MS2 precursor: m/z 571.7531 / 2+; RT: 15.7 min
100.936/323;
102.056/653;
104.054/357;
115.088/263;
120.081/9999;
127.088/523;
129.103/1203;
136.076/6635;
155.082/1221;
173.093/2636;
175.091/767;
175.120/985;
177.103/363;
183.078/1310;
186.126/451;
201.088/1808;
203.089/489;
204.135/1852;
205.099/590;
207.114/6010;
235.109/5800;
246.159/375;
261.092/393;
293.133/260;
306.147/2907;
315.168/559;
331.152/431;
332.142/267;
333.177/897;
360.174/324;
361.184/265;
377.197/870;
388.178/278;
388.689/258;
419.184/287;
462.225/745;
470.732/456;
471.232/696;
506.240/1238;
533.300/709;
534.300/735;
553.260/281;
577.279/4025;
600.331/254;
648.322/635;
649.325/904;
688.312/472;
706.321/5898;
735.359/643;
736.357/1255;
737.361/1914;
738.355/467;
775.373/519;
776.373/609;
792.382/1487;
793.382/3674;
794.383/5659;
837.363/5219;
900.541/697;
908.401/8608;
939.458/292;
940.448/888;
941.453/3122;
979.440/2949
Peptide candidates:
#1 YAAMEAEMAR	99%
Modifications: none; Monoisotopic mass: 1141.4896 Da; Precursor mass error: +1.8 ppm; Source protein: Formiminotransferase-cyclodeaminase protein (DEACI_0866, A0A8S0WLW6); Protein positions: 51-60; Protein's organism: Acididesulfobacillus acetoxydans; Precursor neutral mass: 1141.492 Da
Explained peaks: imm E = 102.056, imm M = 104.054, imm Y = 136.076, y1 = 175.120, a2 = 207.114, b2 = 235.109, y2 = 246.159, internal ME = 261.092, b3 = 306.147, y3-NH3 = 360.174, y3 = 377.197, y7²⁺ = 419.184, y4 = 506.240, y5 = 577.279, y6-H2O = 688.312, y6 = 706.321, y7 = 837.363, y8 = 908.401, y9 = 979.440
Apparently also in the isolation window: EAFGSDSLEGK, 2+, precursor 570.27. Ions: b2 = 201.088, y2 = 204.135, y3 = 333.177, y6 = 648.322, y7 = 735.359, y8 = 792.382

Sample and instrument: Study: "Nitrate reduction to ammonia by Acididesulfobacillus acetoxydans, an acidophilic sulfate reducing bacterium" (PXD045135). This one is from Acididesulfobacillus acetoxydans. Experimental condition: strain: DSM 29876; material: cells; medium: anoxic basal medium with glycerol and yeast extract; time: mid-exponential phase; treatment: nitrate as electron acceptor (20 mM nitrate). Digestion: trypsin. The peptide ions were fragmented by HCD; the mass spectrometer was Orbitrap Exploris 480.